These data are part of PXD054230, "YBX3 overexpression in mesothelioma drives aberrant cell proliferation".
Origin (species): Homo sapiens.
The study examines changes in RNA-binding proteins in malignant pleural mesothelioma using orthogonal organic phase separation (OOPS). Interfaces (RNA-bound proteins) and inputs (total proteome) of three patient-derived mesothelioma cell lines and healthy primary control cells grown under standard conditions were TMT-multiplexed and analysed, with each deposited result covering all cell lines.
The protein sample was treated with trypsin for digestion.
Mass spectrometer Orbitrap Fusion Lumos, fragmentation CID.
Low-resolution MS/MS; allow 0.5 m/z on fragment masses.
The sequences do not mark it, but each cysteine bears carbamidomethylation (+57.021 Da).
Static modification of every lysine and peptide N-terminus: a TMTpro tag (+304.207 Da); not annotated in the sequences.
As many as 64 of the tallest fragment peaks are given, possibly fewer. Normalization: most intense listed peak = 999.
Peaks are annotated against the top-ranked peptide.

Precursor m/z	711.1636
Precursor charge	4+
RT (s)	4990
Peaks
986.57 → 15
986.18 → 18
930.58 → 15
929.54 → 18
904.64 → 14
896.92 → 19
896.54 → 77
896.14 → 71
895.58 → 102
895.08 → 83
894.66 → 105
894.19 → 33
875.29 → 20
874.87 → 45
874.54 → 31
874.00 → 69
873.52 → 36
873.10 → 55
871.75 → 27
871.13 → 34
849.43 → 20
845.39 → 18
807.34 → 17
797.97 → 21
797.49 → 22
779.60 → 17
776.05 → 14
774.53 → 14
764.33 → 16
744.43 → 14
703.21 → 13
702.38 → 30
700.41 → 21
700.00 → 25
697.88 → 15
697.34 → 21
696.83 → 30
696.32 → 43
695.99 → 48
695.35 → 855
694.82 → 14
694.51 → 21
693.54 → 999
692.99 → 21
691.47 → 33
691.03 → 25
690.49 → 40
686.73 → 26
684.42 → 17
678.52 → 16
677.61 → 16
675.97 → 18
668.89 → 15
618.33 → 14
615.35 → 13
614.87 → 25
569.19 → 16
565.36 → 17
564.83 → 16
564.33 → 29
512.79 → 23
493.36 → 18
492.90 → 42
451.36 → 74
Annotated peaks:
m/z 451.36: y1
Best candidate: SKAELM(ox)EISEDKTK
Conf.: strong, 90%
Other candidates: -
PTMs: oxidation on M6 | Calculated mass: 2840.6311 Da | Mass error: -2.1 ppm | Explained intensity: 2% | From protein: Lupus La protein (SSB, P05455) | Organism: Homo sapiens | Order not shown by the fragments: S1-T13